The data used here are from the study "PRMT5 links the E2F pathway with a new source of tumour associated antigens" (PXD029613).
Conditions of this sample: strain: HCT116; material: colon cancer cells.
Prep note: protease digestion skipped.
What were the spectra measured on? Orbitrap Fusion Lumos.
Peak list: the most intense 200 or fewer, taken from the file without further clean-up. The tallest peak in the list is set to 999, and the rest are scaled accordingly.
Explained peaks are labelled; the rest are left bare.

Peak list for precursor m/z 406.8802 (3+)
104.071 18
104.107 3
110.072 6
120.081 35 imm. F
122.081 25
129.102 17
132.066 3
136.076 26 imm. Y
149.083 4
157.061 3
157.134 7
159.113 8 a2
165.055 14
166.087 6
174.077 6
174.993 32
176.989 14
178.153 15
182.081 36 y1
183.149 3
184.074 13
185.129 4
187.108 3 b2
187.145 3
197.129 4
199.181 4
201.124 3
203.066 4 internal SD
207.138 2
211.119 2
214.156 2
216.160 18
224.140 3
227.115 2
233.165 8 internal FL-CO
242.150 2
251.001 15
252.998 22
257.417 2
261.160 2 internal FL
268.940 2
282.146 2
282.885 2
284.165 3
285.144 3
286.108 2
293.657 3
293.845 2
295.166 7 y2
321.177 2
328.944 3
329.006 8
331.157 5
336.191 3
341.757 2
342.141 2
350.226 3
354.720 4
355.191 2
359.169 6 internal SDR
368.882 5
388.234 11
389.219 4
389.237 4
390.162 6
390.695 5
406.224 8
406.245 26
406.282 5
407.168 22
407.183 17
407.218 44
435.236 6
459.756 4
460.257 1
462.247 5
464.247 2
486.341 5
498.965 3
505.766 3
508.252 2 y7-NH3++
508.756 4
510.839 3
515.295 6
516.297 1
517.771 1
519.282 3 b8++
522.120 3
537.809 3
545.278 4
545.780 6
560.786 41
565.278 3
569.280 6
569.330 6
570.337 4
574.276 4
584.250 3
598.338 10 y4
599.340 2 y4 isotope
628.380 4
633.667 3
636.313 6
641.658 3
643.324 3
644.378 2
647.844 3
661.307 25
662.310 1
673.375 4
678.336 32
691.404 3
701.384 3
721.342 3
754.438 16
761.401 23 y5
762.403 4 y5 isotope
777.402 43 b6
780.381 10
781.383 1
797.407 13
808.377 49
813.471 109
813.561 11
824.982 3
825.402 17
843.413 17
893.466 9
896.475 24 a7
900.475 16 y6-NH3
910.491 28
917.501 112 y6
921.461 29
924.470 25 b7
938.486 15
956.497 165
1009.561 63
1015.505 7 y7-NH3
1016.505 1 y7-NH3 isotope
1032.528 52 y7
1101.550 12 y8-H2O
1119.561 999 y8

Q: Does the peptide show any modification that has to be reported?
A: Modifications to report: none.

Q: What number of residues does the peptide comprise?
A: Its length is 9 residues.

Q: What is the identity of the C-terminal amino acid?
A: Y (tyrosine).

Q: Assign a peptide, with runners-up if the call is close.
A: VSDRYRFLY (almost certain)

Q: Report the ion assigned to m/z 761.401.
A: m/z 761.401 is due to y5, that is, the last 5 residues (YRFLY), charge 1+.

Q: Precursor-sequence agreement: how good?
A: The m/z should be 406.8804 in theory, so the error is -0.4 ppm.